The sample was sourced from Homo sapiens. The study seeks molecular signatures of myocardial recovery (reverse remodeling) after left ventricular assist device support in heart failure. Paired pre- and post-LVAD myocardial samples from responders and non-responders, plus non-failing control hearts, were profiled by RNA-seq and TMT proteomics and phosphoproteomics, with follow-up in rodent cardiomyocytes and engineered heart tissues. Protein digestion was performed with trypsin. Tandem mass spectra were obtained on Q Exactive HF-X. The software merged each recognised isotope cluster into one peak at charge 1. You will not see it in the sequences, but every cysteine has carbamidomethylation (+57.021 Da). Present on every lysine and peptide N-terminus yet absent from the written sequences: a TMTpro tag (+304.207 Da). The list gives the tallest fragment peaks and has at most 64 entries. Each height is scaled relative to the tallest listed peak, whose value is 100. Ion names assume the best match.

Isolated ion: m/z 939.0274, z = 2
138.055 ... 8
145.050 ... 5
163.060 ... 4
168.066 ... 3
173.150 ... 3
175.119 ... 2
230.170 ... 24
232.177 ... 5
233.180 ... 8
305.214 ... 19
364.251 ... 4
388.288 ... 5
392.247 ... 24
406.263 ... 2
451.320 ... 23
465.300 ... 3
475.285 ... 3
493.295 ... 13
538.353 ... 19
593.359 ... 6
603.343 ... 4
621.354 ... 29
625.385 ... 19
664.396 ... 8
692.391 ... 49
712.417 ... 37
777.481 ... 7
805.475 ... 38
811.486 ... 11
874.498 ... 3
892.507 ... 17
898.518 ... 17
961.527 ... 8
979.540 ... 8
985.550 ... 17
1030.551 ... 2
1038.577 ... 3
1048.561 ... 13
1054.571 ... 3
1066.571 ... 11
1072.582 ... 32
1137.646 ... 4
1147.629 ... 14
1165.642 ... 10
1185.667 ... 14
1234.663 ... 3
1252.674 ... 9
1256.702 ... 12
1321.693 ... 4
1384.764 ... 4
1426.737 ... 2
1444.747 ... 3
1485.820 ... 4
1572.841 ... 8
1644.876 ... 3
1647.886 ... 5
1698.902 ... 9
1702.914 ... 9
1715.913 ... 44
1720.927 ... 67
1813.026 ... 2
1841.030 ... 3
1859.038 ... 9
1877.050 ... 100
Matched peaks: 451.320 y1+ +K, 538.353 y2+ +S, 625.385 y3+ +S, 712.417 y4+ +S, 811.486 y5+ +V, 898.518 y6+ +S, 985.550 y7+ +S, 1072.582 y8+ +S, 1185.667 y9+ +L, 1256.702 y10+ +A, 1384.764 y11+ +Q, 1485.820 y12+ +T, 392.247 b1+ +S, 493.295 b2+ +T, 621.354 b3+ +Q, 692.391 b4+ +A, 805.475 b5+ +L, 892.507 b6+ +S, 979.540 b7+ +S, 1066.571 b8+ +S, 1165.642 b9+ +V, 1252.674 b10+ +S, 1426.737 b12+ +SS, 1054.571 y8-H2O+, 475.285 b2-H2O+, 603.343 b3-H2O+, 874.498 b6-H2O+, 961.527 b7-H2O+, 1048.561 b8-H2O+, 1147.629 b9-H2O+, 1234.663 b10-H2O+, 1321.693 b11-H2O+, 364.251 a1+, 465.300 a2+, 593.359 a3+, 664.396 a4+, 777.481 a5+, 1038.577 a8+, 1137.646 a9+, 1877.050 parent+, 305.214 cleaved tag
Peptide call: STQALSSSVSSSK
Estimated confidence: 99%
Mods: only the fixed ones
Organism: Homo sapiens